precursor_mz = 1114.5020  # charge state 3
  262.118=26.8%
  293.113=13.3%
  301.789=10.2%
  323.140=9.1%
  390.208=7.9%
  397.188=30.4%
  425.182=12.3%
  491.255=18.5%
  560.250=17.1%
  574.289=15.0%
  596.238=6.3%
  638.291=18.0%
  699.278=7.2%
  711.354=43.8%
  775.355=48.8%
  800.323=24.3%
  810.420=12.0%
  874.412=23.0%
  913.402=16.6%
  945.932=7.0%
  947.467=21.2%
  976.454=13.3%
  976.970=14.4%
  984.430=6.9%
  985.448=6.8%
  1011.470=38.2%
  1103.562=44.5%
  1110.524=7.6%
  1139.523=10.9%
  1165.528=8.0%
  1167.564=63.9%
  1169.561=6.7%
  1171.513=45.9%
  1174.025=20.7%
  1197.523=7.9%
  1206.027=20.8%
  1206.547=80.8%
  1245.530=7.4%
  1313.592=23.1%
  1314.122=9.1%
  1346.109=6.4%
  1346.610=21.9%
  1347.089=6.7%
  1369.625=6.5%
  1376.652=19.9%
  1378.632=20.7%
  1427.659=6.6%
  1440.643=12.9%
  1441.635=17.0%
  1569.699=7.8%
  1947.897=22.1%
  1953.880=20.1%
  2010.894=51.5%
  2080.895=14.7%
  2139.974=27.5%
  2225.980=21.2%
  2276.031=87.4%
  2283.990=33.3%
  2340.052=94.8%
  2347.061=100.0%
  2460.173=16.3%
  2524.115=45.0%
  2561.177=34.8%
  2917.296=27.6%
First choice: GFGYYETIAGGSGAGPTWEGTDGVHVHM[+15.9949]TNTR
How sure: very strong, 99%
Modifications: oxidation on M28 | Theoretical neutral mass: 3340.4844 Da | Precursor error: -0.1 ppm | Intensity explained: 67% | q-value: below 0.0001 | Protein: 5-oxoprolinase (SMACR_03136, A0A8S8ZXX1) | Position in protein: 1162-1193 | Observed mass: 3340.484 Da
What each peak is:
262.118 → b3
293.113 → internal YE
390.208 → y3
397.188 → a4
425.182 → b4
491.255 → y4
574.289 → y5-CH4SO
638.291 → y5
699.278 → b6-H2O
711.354 → y6-CH4SO
775.355 → y6
800.323 → b7-H2O
810.420 → y7-CH4SO
874.412 → y7
913.402 → b8-H2O
984.430 → b9-H2O
1011.470 → y8
1103.562 → y10-CH4SO
1110.524 → y9
1167.564 → y10
1197.523 → y24-NH3(2+)
1206.027 → y24(2+)
1313.592 → b14-H2O
1376.652 → y13-CH4SO
1440.643 → y13
1441.635 → y13 iso1
1569.699 → y14
1953.880 → y17
2010.894 → y18
2225.980 → y21
2276.031 → y23-CH4SO
2340.052 → y23
2347.061 → y24-CH4SO
2524.115 → y25
2917.296 → y28

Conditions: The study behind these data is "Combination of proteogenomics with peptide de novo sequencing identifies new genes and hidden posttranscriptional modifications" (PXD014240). Species sampled: Sordaria macrospora. Conditions of this sample: strain: R19027 (wild type); genotype: wild type; genome: PRJNA391581; material: mycelium; time: 7 days; medium: BMM liquid medium; method: trypsin digestion, pH 8. Digestion: trypsin.